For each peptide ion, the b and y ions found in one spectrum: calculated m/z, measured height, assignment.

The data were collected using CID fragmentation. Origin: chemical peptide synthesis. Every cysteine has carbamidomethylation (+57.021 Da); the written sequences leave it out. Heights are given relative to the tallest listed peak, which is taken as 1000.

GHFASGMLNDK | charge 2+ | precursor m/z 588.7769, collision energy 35
195.088:357 "b2"
262.140:29 "y2"
279.127:6 "b6++"
339.168:1 "y6++"
342.156:353 "b3"
376.183:56 "y3"
401.189:4 "b8++"
413.193:142 "b4"
418.203:3 "y8++"
458.211:5 "b9++"
489.267:78 "y4"
491.737:4 "y9++"
500.225:125 "b5"
515.724:4 "b10++"
557.247:26 "b6"
560.266:49 "y10++"
620.307:34 "y5"
677.329:190 "y6"
688.287:69 "b7"
764.361:373 "y7"
801.371:85 "b8"
835.398:634 "y8"
915.414:40 "b9"
982.466:1000 "y9"
1030.441:66 "b10"

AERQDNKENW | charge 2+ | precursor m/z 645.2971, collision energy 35
201.087:12 "b2"
205.097:76 "y1"
319.140:215 "y2"
345.664:1 "y5++"
357.188:135 "b3"
403.177:5 "y6++"
421.709:52 "b7++"
448.183:35 "y3"
485.247:100 "b4"
486.231:275 "b8++"
543.252:991 "b9++"
545.257:459 "y8++"
576.278:124 "y4"
600.274:1000 "b5"
609.779:48 "y9++"
690.321:493 "y5"
714.317:313 "b6"
805.348:39 "y6"
842.411:585 "b7"
933.406:29 "y7"
971.454:503 "b8"
1085.497:28 "b9"
1089.507:18 "y8"

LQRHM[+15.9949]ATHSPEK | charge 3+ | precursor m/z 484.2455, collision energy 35
147.113:52 "y1"
187.108:11 "y3++"
242.150:32 "b2"
268.159:55 "b4++"
276.155:12 "y2"
299.153:45 "y5++"
341.676:86 "b5++"
373.208:115 "y3"
377.195:59 "b6++"
385.196:11 "y7++"
398.251:14 "b3"
427.719:92 "b7++"
458.713:137 "y8++"
460.240:87 "y4"
496.248:92 "b8++"
527.243:29 "y9++"
535.310:93 "b4"
539.764:194 "b9++"
588.291:37 "b10++"
597.299:130 "y5"
605.293:218 "y10++"
652.812:1000 "b11++"
669.323:127 "y11++"
682.345:18 "b5"
698.347:41 "y6"
753.382:9 "b6"
769.384:46 "y7"
991.489:6 "b8"

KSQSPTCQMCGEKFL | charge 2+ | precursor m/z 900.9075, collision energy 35
279.170:37 "y2"
344.193:21 "b3"
395.182:8 "b7++"
407.265:73 "y3"
431.225:54 "b4"
459.211:26 "b8++"
528.278:22 "b5"
536.308:25 "y4"
593.329:60 "y5"
604.746:37 "b10++"
629.325:32 "b6"
633.257:16 "b11++"
637.272:52 "y10++"
685.799:138 "y11++"
697.779:80 "b12++"
729.315:54 "y12++"
753.360:243 "y6"
761.826:267 "b13++"
789.356:99 "b7"
793.344:137 "y13++"
835.360:1000 "b14++"
836.860:423 "y14++"
884.400:305 "y7"
917.415:55 "b8"
1012.459:20 "y8"
1048.455:95 "b9"
1172.490:53 "y9"
1208.486:121 "b10"
1265.507:44 "b11"
1273.537:22 "y10"
1370.590:194 "y11"
1394.550:363 "b12"
1457.622:114 "y12"
1522.645:29 "b13"
1585.681:5 "y13"
1672.713:88 "y14"

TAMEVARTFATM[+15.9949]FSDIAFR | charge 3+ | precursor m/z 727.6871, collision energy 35
253.658:17 "y4++"
304.133:30 "b3"
311.171:9 "y5++"
322.187:303 "y2"
380.195:4 "b7++"
393.224:317 "y3"
428.222:40 "y7++"
433.175:96 "b4"
501.739:142 "y8++"
504.253:120 "b9++"
506.309:162 "y4"
532.244:158 "b5"
539.771:204 "b10++"
552.263:319 "y9++"
587.782:202 "y10++"
590.295:204 "b11++"
603.281:92 "b6"
621.336:251 "y5"
661.316:115 "y11++"
663.813:362 "b12++"
708.367:677 "y6"
711.840:182 "y12++"
737.347:45 "b13++"
759.382:131 "b7"
780.863:320 "b14++"
825.409:667 "y14++"
838.376:271 "b15++"
855.436:487 "y7"
860.429:106 "b8"
874.943:446 "y15++"
894.918:427 "b16++"
930.437:1000 "b17++"
939.464:479 "y16++"
1002.471:169 "y8"
1003.971:250 "b18++"
1004.985:487 "y17++"
1007.498:178 "b9"
1040.503:28 "y18++"
1078.535:323 "b10"
1103.519:108 "y9"
1174.556:87 "y10"
1179.583:89 "b11"
1321.625:2 "y11"
1326.618:28 "b12"
1422.672:1 "y12"

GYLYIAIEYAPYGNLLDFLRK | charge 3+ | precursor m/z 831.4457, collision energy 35
303.214:21 "y2"
334.176:73 "b3"
339.700:34 "y5++"
396.242:18 "y6++"
416.298:9 "y3"
497.239:121 "b4"
538.317:29 "y9++"
563.366:60 "y4"
610.324:43 "b5"
668.375:242 "y11++"
678.393:41 "y5"
681.361:137 "b6"
703.893:186 "y12++"
785.425:414 "y13++"
791.477:48 "y6"
794.445:1000 "b7"
849.946:430 "y14++"
904.561:16 "y7"
906.488:402 "y15++"
923.487:167 "b8"
998.549:281 "y17++"
1018.604:40 "y8"
1075.626:5 "y9"
1086.551:183 "b9"
1157.588:60 "b10"
1173.612:294 "b20++"
1238.689:4 "y10"
1335.742:7 "y11"
1474.725:17 "b13"
1569.842:7 "y13"
1814.936:4 "b16"

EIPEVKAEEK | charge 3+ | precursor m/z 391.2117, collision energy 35
147.113:1 "y1"
203.103:1 "y3++"
238.621:1 "y4++"
243.134:7 "b2"
276.155:5 "y2"
302.669:71 "y5++"
340.187:2 "b3"
348.700:5 "b6++"
352.203:38 "y6++"
384.219:1 "b7++"
405.198:1 "y3"
416.724:46 "y7++"
448.740:2 "b8++"
465.251:1000 "y8++"
469.229:7 "b4"
476.235:4 "y4"
513.261:6 "b9++"
521.793:3 "y9++"
568.298:1 "b5"
604.330:1 "y5"
696.393:1 "b6"
703.398:1 "y6"
896.472:1 "b8"

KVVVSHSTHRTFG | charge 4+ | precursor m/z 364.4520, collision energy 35
217.471:40 "b6+++"
223.108:50 "y2"
240.126:23 "y6+++"
269.137:21 "y7+++"
280.164:22 "b8+++"
309.161:135 "y5++"
314.823:226 "y8+++"
324.155:48 "y3"
325.703:78 "b6++"
325.851:78 "b9+++"
327.239:85 "b3"
343.834:226 "y9+++"
376.856:28 "y10+++"
377.884:24 "b10+++"
403.201:380 "y7++"
409.879:438 "y11+++"
411.567:93 "b11+++"
426.307:72 "b4"
442.902:640 "y12+++"
471.731:433 "y8++"
480.257:135 "y4"
488.272:26 "b9++"
513.340:20 "b5"
515.247:361 "y9++"
564.781:1000 "y10++"
566.323:9 "b10++"
614.315:160 "y11++"
617.315:34 "y5"
650.398:6 "b6"
718.363:14 "y6"
805.395:19 "y7"

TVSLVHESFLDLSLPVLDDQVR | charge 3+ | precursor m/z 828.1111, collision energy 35
259.140:7 "y4++"
373.196:22 "y6++"
401.239:8 "b4"
402.246:10 "y3"
422.730:9 "y7++"
427.224:5 "b8++"
471.256:234 "y8++"
500.308:6 "b5"
517.273:41 "y4"
527.798:40 "y9++"
557.301:11 "b10++"
571.314:2 "y10++"
614.814:66 "b11++"
627.856:14 "y11++"
632.300:152 "y5"
637.367:14 "b6"
671.356:105 "b12++"
714.872:190 "b13++"
741.912:32 "y13++"
745.384:137 "y6"
766.409:44 "b7"
771.414:284 "b14++"
815.446:34 "y14++"
819.940:82 "b15++"
844.452:32 "y7"
853.441:108 "b8"
869.475:75 "b16++"
923.483:37 "y16++"
926.017:36 "b17++"
941.505:1000 "y8"
1041.044:10 "b19++"
1041.547:30 "y18++"
1054.589:66 "y9"
1098.089:31 "y19++"
1105.073:36 "b20++"
1113.594:9 "b10"
1141.605:50 "y20++"
1141.621:50 "y10"
1191.139:16 "y21++"
1228.621:14 "b11"
1254.705:14 "y11"
1341.705:17 "b12"
1428.737:21 "b13"
1482.816:4 "y13"
1541.821:71 "b14"

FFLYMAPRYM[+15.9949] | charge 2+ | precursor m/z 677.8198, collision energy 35
295.144:182 "b2"
327.157:22 "y5++"
329.117:58 "y2"
408.228:206 "b3"
474.209:36 "y7++"
485.218:63 "y3"
530.751:192 "y8++"
571.292:253 "b4"
582.270:1000 "y4"
595.297:140 "b9++"
604.286:114 "y9++"
653.308:583 "y5"
702.332:203 "b5"
773.369:628 "b6"
784.348:412 "y6"
870.422:39 "b7"
947.411:366 "y7"
1026.523:55 "b8"
1060.495:247 "y8"
1189.586:37 "b9"

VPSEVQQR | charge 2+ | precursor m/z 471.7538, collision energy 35
175.119:7 "y1"
197.128:44 "b2"
265.656:4 "y4++"
284.160:8 "b3"
303.178:19 "y2"
330.177:1 "y5++"
373.693:22 "y6++"
413.203:72 "b4"
422.220:1000 "y7++"
431.236:63 "y3"
512.271:16 "b5"
530.305:71 "y4"
640.330:7 "b6"
659.347:39 "y5"
746.379:202 "y6"
768.389:6 "b7"
843.432:37 "y7"

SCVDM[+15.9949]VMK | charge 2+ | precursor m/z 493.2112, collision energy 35
147.113:30 "y1"
248.070:351 "b2"
262.632:1 "y4++"
278.153:65 "y2"
320.146:1 "y5++"
347.138:87 "b3"
369.680:5 "y6++"
377.222:45 "y3"
449.695:115 "y7++"
462.165:28 "b4"
524.257:52 "y4"
609.201:16 "b5"
639.284:449 "y5"
708.269:51 "b6"
738.352:1000 "y6"
839.310:143 "b7"
898.383:2 "y7"

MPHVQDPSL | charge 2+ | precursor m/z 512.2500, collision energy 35
219.134:411 "y2"
229.101:33 "b2"
233.118:27 "b4++"
297.147:11 "b5++"
316.187:727 "y3"
354.660:39 "b6++"
366.159:129 "b3"
398.203:21 "y7++"
403.187:106 "b7++"
431.214:472 "y4"
446.703:1000 "b8++"
446.730:1000 "y8++"
465.228:403 "b4"
559.272:106 "y5"
593.286:534 "b5"
658.341:100 "y6"
708.313:980 "b6"
795.400:44 "y7"
805.366:136 "b7"
892.398:532 "b8"
892.452:532 "y8"

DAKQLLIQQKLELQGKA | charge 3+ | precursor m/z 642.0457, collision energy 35
187.071:11 "b2"
202.119:7 "y4++"
218.150:49 "y2"
222.116:13 "b4++"
275.171:89 "y3"
315.166:48 "b3"
323.182:6 "y6++"
335.200:7 "b6++"
379.724:27 "y7++"
391.742:41 "b7++"
403.230:50 "y4"
443.225:113 "b4"
443.771:67 "y8++"
455.771:46 "b8++"
507.801:22 "y9++"
516.314:180 "y5"
519.801:62 "b9++"
556.309:154 "b5"
571.830:113 "y10++"
583.848:223 "b10++"
628.372:360 "y11++"
645.357:42 "y6"
669.393:288 "b6"
684.914:408 "y12++"
704.912:183 "b12++"
741.456:684 "y13++"
758.441:330 "y7"
761.454:186 "b13++"
782.477:292 "b7"
805.485:1000 "y14++"
825.483:251 "b14++"
853.994:172 "b15++"
869.533:246 "y15++"
886.536:121 "y8"
910.536:108 "b8"
1014.594:89 "y9"
1038.594:78 "b9"
1142.653:43 "y10"
1166.689:23 "b10"
1255.737:10 "y11"
1279.773:3 "b11"
1368.821:4 "y12"
1408.816:2 "b12"
1521.900:1 "b13"
1609.964:1 "y14"